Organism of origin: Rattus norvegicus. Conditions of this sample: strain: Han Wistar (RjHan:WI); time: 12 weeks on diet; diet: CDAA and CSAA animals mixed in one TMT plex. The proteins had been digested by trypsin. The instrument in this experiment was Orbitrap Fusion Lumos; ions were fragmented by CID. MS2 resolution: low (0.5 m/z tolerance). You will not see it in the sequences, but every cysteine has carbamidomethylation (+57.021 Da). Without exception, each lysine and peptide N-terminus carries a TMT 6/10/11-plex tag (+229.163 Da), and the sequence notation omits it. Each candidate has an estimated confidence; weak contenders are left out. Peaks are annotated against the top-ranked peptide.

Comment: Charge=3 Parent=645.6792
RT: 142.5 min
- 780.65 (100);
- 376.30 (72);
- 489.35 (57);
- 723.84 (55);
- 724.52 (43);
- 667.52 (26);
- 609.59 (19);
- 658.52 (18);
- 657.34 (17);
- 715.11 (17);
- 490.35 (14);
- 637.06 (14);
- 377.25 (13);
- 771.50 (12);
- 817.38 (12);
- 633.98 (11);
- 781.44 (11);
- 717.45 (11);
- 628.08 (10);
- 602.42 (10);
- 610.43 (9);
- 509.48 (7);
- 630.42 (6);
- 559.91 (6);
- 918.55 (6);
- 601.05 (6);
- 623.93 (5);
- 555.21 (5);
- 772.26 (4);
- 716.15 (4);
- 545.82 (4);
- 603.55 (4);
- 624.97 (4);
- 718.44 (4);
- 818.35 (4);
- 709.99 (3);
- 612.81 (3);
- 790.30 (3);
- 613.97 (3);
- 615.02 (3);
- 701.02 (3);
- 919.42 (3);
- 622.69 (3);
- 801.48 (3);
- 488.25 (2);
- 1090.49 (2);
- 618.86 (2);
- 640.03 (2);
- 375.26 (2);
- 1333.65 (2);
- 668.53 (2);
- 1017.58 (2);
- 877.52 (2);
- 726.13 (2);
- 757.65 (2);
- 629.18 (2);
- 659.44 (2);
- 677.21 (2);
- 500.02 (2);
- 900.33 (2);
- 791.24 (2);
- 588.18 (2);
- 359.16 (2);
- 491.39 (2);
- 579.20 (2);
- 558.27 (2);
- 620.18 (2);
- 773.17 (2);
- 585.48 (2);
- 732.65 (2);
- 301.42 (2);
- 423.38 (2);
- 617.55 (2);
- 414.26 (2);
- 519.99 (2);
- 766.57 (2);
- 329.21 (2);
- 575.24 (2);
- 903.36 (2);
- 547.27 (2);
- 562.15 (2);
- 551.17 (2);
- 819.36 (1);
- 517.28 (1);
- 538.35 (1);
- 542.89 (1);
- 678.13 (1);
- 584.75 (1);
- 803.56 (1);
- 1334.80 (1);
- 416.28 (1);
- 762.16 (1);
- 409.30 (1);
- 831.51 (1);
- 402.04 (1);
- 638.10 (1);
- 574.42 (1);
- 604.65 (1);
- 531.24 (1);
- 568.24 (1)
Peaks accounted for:
376.30 y1+ +K
489.35 y2+ +I
602.42 y3+ +L
717.45 y4+ +D
1017.58 y7+ +N(deam)GQ
509.48 y7++
559.91 y8++ +T
558.27 b3+ +VND
657.34 b4+ +V
817.38 b5+ +C
918.55 b6+ +T
1090.49 b8+ +N(deam)G
545.82 b8++
609.59 b9++ +Q
1333.65 b10+ +D
667.52 b10++
723.84 b11++ +L
780.65 b12++ +I
658.52 b10-H2O++
715.11 b11-H2O++
771.50 b12-H2O++
377.25 y1+ M+1
490.35 y2+ M+1
603.55 y3+ M+1
718.44 y4+ M+1
818.35 b5+ M+1
919.42 b6+ M+1
1334.80 b10+ M+1
ID: VNDVCTN(deam)GQDLIK
Probability correct: 98%
Alternative assignments: nothing close
Modified residues: deamidation on N7; Formula: C76[13C]8H141N19[15N]2O28S; Mass error: -1.4 ppm; Matched intensity: 67%; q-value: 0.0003; Observed mass: 1934.016 Da; Residues the ladder does not order: V1-D3, N7-G8